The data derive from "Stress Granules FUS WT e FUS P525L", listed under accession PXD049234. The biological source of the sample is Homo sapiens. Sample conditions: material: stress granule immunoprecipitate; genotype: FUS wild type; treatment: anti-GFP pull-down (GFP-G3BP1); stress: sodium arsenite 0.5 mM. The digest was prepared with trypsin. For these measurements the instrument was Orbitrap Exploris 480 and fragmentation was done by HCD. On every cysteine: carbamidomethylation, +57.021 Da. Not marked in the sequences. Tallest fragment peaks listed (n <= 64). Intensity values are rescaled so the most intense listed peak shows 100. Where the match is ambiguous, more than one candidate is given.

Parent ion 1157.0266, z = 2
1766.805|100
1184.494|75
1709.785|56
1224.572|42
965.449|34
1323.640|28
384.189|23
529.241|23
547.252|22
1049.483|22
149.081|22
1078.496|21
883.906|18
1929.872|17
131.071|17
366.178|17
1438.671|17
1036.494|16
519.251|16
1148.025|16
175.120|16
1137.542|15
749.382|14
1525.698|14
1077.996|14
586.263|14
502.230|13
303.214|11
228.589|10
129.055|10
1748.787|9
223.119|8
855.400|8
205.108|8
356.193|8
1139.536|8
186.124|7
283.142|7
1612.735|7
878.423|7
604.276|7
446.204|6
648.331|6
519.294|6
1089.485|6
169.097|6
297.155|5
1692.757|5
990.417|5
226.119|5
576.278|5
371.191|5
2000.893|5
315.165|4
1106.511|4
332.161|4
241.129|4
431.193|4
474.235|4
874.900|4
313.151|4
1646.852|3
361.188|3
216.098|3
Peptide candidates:
#1 TGGPAYGPSSDVSTASETESEKR: 99%
Modified residues: none; Theoretical neutral mass: 2312.0404 Da; Precursor error: -0.8 ppm; Explained intensity: 75%; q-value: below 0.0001; Species: Homo sapiens
Marked peaks: 1766.805 [y17+] | 1709.785 [y16+] | 1224.572 [y11+] | 965.449 [y8+] | 1323.640 [y12+] | 384.189 [b5+] | 529.241 [b6-H2O+] | 547.252 [b6+] | 1049.483 [y20++] | 1078.496 [y21++ iso1] | 883.906 [y17++] | 1929.872 [y18+] | 366.178 [b5-H2O+] | 1438.671 [y13+] | 1036.494 [y9+] | 1148.025 [precursor-H2O++] | 175.120 [y1+] | 1137.542 [y10+] | 749.382 [y6+] | 1525.698 [y14+] | 1077.996 [y21++] | 586.263 [b7-H2O+] | 303.214 [y2+] | 1748.787 [y17-H2O+] | 855.400 [y16++] | 356.193 [a5+] | 283.142 [int. GGPA] | 1612.735 [y15+] | 878.423 [y7+] | 604.276 [b7+] | 648.331 [y5+] | 519.294 [y4+] | 1089.485 [b12+] | 169.097 [int. PA] | 1692.757 [y16-NH3+] | 990.417 [b11+] | 226.119 [int. GPA] | 576.278 [a7+] | 2000.893 [y19+] | 1106.511 [y22++] | 332.161 [int. PAY] | 874.900 [y17-H2O++] | 313.151 [b4+] | 216.098 [b3+]